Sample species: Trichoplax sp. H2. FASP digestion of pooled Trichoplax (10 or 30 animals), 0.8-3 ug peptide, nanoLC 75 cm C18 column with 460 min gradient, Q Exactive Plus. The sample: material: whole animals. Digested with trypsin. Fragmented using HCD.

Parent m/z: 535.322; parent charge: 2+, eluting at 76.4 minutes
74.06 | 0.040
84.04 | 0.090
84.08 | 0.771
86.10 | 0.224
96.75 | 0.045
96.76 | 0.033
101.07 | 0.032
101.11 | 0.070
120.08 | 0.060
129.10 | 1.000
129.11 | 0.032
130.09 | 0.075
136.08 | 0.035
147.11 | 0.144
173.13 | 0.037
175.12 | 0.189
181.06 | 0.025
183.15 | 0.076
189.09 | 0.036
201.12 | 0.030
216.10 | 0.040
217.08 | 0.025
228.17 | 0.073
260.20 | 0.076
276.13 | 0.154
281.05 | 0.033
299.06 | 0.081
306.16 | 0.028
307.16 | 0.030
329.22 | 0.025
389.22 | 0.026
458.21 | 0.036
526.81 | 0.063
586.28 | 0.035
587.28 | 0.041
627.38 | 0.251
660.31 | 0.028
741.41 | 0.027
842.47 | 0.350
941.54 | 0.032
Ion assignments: {"immonium T": 74.06, "immonium E-H2O": 84.04, "immonium K-NH3": 84.08, "immonium L/I": 86.10, "a1": 101.11, "immonium R": 129.11, "y1": 175.12, "b2": 228.17, "b3": 329.22, "precursor-NH3^2": 526.81, "y5": 627.38, "y7": 842.47, "y8": 941.54}
Top candidate: KVTNPLIER
Confidence: confident
Next best: -
PTMs: none
Elemental formula: C47H84N14O14
Matched intensity: 49%
Backbone bonds with an ion: 5 of 8
Source protein: 60S ribosomal protein L7a (TRIADDRAFT_37190, B3RP05)
Protein positions: 25-33